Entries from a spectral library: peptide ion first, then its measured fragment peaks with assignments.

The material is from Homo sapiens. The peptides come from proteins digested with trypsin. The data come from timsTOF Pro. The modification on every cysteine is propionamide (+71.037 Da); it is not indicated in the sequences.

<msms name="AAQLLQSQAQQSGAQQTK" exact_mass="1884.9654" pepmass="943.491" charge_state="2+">
<mass>271.143 313.185 355.240 384.224 409.249 426.273 453.246 468.216 469.317 480.284 497.309 498.325 504.276 512.279 514.339 553.299 597.370 608.245 625.368 632.337 633.207 686.820 694.392 705.291 712.397 715.421 719.370 729.423 734.858 743.868 751.825 751.889 753.392 783.428 820.405 831.402 841.453 847.425 849.432 863.436 870.940 872.458 887.945 911.493 927.487 934.984 960.473 975.480 1039.536 1046.521 1142.492 1167.610 1168.012 1169.633 1174.583 1175.611 1261.595 1261.625 1262.609 1372.645 1389.676 1390.671 1391.702 1503.739</mass>
<I>49 15 12 60 36 21 12 11 38 20 100 11 39 20 18 10 11 12 77 60 11 15 13 14 37 11 99 29 10 10 14 34 19 10 15 18 22 90 18 14 12 40 12 56 10 41 12 37 20 82 17 14 21 13 31 13 33 13 54 13 14 17 15 30</I>
<assignment>"b3" "" "" "b4" "" "AQLL internal" "" "" "a5" "b5-NH3" "b5" "" "y4" "" "" "" "a6" "" "b6" "y6" "" "y13-NH3++" "b7-H2O" "" "b7" "" "y7" "" "" "" "" "y14++" "" "" "" "" "" "y8" "" "y16-H2O++" "" "y16++" "" "b9" "" "prec-NH3++" "" "y9" "b10" "y10" "" "b11" "" "" "y11" "" "" "y12" "" "y13-NH3" "y13" "y13 isotope" "" ""</assignment>
</msms>
Estimated probability: 99%